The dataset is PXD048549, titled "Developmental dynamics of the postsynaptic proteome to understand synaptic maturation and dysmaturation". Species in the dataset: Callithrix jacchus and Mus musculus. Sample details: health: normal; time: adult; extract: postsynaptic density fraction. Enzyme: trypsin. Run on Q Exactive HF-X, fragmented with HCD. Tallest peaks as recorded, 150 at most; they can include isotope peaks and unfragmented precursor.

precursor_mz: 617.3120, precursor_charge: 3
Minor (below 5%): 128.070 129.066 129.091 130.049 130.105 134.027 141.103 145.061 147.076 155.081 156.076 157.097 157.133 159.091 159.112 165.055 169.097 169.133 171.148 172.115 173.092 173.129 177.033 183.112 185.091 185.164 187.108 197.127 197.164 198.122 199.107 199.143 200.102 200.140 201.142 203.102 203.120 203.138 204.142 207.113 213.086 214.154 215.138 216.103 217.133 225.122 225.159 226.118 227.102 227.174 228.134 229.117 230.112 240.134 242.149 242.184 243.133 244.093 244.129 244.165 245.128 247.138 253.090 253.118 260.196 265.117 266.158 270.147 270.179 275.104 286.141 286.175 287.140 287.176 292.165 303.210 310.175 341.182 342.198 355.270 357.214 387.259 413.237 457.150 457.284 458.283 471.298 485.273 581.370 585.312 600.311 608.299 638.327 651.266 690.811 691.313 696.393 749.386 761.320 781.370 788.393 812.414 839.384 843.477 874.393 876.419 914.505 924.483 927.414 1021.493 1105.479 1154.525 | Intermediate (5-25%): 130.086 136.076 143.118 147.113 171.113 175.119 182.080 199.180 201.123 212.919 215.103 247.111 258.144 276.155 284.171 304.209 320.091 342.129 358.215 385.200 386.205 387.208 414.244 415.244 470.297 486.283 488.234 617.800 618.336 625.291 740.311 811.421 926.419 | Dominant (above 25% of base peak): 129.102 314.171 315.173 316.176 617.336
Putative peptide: KLLDPEDISVDHPDEK
ID confidence: confident, 99%
Not ruled out: none
Calculated monoisotopic mass: 1848.9105 Da; Mass error: +2.0 ppm; Bond coverage: 12 of 15; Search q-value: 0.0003; Precursor neutral mass: 1848.914 Da; Order taken from the database: K1-L2, P5-E6, P13-D14
Labelled peaks:
- y1, 147.113
- y2, 276.155
- y4, 488.234
- y5, 625.291
- y6, 740.311
- y7, 839.384
- y8, 926.419
- y10, 1154.525
- y12++, 690.811
- b2, 242.184
- b3, 355.270
- b4, 470.297
- b6, 696.393
- b7, 811.421
- b8, 924.483
- y1-H2O, 129.102
- y1-NH3, 130.086
- y2-H2O, 258.144
- y9-H2O, 1021.493
- b2-NH3, 225.159
- b3-H2O++, 169.133
- y1-H2O 13C, 130.105
- b4 13C, 471.298
- y12++ 13C, 691.313
- y8 13C, 927.414